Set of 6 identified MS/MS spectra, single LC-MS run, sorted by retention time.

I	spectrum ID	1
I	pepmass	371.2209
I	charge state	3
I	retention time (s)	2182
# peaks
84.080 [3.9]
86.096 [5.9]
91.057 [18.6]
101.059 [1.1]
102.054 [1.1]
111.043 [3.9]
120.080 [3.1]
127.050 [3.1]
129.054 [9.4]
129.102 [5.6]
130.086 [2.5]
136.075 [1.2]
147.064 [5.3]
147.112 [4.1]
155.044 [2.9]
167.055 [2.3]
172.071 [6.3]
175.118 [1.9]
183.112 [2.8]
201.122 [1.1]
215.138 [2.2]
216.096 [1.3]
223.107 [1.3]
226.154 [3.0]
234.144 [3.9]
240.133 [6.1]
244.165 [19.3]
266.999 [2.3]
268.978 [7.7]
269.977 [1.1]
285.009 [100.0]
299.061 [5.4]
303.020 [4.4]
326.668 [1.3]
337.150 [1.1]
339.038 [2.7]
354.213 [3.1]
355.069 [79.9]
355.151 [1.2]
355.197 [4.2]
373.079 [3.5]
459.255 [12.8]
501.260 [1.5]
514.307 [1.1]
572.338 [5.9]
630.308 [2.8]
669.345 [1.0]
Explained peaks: 147.112 (y1 +K) | 234.144 (y2 +S) | 129.102 (b2(2+) +KK) | 326.668 (b5(2+) +HEE) | 130.086 (y1-NH3) | 572.338 (y5-NH3) | 84.080 (imm(K-NH3)) | 86.096 (imm(L/I)) | 102.054 (imm(E))
First choice: KKHEELLSK
Reliability: 0.90
Molecular formula: C49H86N14O15
Calculated monoisotopic mass: 1110.6397 Da
Precursor mass error: +1.0 ppm
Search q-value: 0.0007
Stretches of unproven order: H3-E5

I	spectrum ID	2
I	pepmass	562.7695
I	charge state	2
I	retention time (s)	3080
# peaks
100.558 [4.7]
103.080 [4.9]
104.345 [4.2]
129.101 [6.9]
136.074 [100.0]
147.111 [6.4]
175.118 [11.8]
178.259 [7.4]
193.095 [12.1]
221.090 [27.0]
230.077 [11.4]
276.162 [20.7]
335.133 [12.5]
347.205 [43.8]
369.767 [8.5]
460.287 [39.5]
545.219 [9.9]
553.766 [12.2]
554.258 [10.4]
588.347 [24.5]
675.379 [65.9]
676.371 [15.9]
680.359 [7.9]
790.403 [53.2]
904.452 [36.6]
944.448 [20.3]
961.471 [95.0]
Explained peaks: 175.118 (y1 +R) | 276.162 (y2 +T) | 347.205 (y3 +A) | 460.287 (y4 +L) | 588.347 (y5 +Q) | 675.379 (y6 +S) | 790.403 (y7 +D) | 904.452 (y8 +N) | 961.471 (y9 +G) | 221.090 (b2 +YG) | 335.133 (b3 +N) | 944.448 (y9-NH3) | 193.095 (a2) | 553.766 (prec-H2O(2+)) | 554.258 (prec-NH3(2+)) | 230.077 (internal ND) | 136.074 (imm(Y))
First choice: YGNDSQLATR
Reliability: 0.99
Molecular formula: C46H73N15O18
Calculated monoisotopic mass: 1123.5258 Da
Precursor mass error: -1.2 ppm
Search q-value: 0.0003
Stretches of unproven order: none

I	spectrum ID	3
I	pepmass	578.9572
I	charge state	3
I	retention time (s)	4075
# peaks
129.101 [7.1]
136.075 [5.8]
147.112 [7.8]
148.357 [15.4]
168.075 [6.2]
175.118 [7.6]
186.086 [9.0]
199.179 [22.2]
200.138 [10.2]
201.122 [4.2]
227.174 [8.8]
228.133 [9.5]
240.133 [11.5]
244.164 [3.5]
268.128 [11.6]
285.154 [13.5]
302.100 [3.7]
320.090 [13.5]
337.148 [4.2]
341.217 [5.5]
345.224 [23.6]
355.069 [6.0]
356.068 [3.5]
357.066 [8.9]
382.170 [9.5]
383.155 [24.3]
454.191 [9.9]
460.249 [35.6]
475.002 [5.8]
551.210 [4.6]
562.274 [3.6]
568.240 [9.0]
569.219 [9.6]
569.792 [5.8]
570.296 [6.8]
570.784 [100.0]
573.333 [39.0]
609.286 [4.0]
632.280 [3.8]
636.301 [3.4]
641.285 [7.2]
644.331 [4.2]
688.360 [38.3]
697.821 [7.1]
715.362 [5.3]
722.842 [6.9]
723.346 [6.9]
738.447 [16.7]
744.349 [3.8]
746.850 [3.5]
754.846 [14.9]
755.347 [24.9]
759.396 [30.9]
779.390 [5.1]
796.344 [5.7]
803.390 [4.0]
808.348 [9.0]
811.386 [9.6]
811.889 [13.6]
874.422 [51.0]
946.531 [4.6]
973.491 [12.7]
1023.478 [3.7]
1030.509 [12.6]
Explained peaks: 147.112 (y1 +K) | 636.301 (y5) | 808.348 (y7 +GD) | 1023.478 (y9 +SK) | 641.285 (y11(2+) +EE) | 697.821 (y12(2+) +I) | 754.846 (y13(2+) +N) | 811.386 (y14(2+) +L) | 227.174 (b2 +IL) | 341.217 (b3 +N) | 129.101 (y1-H2O) | 744.349 (y7-CH4SO) | 568.240 (y10-NH3(2+)) | 609.286 (y11-CH4SO(2+)) | 632.280 (y11-H2O(2+)) | 722.842 (y13-CH4SO(2+)) | 779.390 (y14-CH4SO(2+)) | 199.179 (a2) | 723.346 (y13-CH4SO(2+) 13C) | 755.347 (y13(2+) 13C) | 811.889 (y14(2+) 13C)
First choice: ILNIEESKGDLNM(+15.99)DK
Reliability: 0.90
Molecular formula: C72H123N19O28S
Calculated monoisotopic mass: 1733.8506 Da
Precursor mass error: -0.5 ppm
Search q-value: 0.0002
Stretches of unproven order: S7-K8, G9-D10, L11-D14

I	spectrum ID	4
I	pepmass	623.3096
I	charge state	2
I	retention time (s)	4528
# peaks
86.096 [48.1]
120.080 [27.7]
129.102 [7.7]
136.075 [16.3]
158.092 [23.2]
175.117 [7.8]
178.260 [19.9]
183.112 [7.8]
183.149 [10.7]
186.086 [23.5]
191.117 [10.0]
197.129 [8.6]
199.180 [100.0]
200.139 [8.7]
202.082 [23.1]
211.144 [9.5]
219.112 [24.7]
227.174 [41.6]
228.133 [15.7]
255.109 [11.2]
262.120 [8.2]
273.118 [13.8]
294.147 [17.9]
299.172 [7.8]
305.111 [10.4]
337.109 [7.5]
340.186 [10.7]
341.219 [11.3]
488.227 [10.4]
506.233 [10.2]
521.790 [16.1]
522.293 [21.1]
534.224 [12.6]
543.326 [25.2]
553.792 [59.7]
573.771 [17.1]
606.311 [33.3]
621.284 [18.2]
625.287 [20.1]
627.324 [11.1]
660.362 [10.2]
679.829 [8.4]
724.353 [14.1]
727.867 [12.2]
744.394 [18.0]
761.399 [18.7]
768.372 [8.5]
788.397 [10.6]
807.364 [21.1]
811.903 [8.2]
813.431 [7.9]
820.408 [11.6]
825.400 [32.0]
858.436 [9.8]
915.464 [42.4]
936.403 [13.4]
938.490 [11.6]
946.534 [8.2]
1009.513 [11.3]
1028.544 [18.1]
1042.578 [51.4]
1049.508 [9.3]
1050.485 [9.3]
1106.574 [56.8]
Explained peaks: 621.284 (y6) | 807.364 (y7 +W) | 936.403 (y8 +E) | 1049.508 (y9 +L) | 573.771 (y10(2+) +P) | 197.129 (b2 +VP) | 129.102 (y1-H2O) | 86.096 (imm(L/I))
First choice: VPLEWADSNSK
Reliability: 0.90
Molecular formula: C55H84N14O19
Calculated monoisotopic mass: 1244.6037 Da
Precursor mass error: +0.7 ppm
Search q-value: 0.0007
Stretches of unproven order: A6-K11

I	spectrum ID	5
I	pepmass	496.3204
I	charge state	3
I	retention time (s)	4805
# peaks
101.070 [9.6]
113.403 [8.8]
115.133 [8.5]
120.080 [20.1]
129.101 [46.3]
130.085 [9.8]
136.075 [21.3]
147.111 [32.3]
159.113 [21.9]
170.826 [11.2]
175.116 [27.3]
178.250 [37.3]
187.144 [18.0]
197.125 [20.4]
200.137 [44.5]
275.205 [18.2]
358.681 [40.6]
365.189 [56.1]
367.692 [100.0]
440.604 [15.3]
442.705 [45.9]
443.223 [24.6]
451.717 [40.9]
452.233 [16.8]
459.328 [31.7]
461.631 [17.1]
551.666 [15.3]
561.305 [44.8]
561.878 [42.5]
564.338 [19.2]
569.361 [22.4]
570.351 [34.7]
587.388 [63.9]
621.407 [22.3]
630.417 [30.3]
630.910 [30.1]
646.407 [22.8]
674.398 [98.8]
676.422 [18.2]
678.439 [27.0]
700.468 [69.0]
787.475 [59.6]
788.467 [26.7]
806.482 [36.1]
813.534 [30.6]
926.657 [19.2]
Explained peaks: 147.111 (y1 +K) | 275.205 (y2 +K) | 459.328 (y4 +AL) | 587.388 (y5 +Q) | 700.468 (y6 +I) | 926.657 (y8 +II) | 561.878 (y10(2+) +PV) | 630.417 (y11(2+) +H) | 365.189 (b3 +NIH) | 561.305 (b5 +PV) | 674.398 (b6 +I) | 787.475 (b7 +I) | 129.101 (y1-H2O) | 130.085 (y1-NH3) | 570.351 (y5-NH3) | 678.439 (y12-NH3(2+)) | 200.137 (a2) | 197.125 (internal PV) | 101.070 (imm(Q))
First choice: NIHPVIIIQALKK
Reliability: 0.99
Molecular formula: C70H123N19O16
Calculated monoisotopic mass: 1485.9395 Da
Precursor mass error: -0.1 ppm
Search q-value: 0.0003
Stretches of unproven order: N1-I2, P4-V5, A10-L11

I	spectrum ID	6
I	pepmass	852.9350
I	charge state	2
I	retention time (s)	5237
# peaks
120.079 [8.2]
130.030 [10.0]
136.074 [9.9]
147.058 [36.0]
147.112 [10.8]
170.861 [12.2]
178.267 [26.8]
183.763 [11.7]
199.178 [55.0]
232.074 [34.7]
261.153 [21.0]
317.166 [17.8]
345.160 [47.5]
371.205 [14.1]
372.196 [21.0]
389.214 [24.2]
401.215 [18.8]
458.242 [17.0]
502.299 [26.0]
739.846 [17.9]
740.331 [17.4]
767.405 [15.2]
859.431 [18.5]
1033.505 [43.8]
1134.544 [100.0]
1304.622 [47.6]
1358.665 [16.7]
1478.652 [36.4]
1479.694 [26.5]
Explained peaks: 147.112 (y1 +K) | 261.153 (y2 +N) | 389.214 (y3 +Q) | 502.299 (y4 +L) | 1033.505 (y8) | 1134.544 (y9 +T) | 739.846 (y12(2+) +C[+71.0371]GI) | 401.215 (b3 +LIC[+71.0371]) | 458.242 (b4 +G) | 371.205 (y3-H2O) | 199.178 (a2) | 232.074 (internal C[+71.0371]G) | 345.160 (internal IC[+71.0371]G)
First choice: LIC[+71.0371]GITC[+71.0371]DELLQNK
Reliability: 0.90

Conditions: Sample conditions: organism: Saccharomyces cerevisiae. Protease: trypsin. Peptide fragmentation: HCD.